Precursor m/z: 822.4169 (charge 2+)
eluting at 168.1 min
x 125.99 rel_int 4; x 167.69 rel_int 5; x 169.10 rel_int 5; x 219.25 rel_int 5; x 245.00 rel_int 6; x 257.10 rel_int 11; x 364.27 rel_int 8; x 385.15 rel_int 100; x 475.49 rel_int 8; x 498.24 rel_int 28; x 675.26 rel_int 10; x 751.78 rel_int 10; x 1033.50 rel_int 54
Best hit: C[Pyro-carbamidomethyl]LQLLSDLEELEAK
Est. probability: 0.40
Not ruled out: other (prob. 0.60)
Measured neutral mass: 1642.819 Da
Explained peaks: 257.10 b2+; 385.15 b3+; 498.24 b4+; 1033.50 y9+

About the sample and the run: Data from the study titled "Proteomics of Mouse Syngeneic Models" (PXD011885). Taxon: Mus musculus. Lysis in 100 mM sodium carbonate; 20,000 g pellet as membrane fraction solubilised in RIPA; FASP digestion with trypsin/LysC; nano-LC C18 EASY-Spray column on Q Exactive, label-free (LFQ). The sample: strain: RENCA; tumor type: renal cancer; extract: membrane-enriched fraction. Cleaved with trypsin. Acquisition details: instrument Q Exactive, fragmentation HCD.